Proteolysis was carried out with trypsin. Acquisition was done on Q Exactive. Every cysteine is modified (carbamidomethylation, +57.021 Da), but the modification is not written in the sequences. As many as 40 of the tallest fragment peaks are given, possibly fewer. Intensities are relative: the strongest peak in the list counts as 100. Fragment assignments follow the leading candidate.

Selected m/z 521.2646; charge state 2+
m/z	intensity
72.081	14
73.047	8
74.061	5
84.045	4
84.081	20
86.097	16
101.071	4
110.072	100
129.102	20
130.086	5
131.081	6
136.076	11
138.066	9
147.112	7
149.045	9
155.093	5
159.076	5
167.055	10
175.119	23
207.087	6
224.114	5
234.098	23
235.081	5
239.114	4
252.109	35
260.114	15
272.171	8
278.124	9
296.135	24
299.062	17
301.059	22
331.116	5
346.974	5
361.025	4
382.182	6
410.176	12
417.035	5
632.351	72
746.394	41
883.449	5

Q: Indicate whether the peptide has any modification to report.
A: Negative.

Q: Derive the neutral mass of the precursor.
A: 1040.515 Da, from (m/z − 1.00728) × 2.

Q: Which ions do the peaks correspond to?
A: 72.081 -> immonium V, 74.061 -> immonium T, 110.072 -> immonium H, 131.081 -> a2, 159.076 -> b2, 175.119 -> y1, 224.114 -> internal-HN-28, 239.114 -> internal-TH, 252.109 -> internal-HN, 278.124 -> b3-18, 296.135 -> b3, 382.182 -> a4, 410.176 -> b4, 632.351 -> y5, 746.394 -> y6, 883.449 -> y7

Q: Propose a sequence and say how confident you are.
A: GTHNPNFVR [0.99]

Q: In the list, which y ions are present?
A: y1, y5, y6 and y7.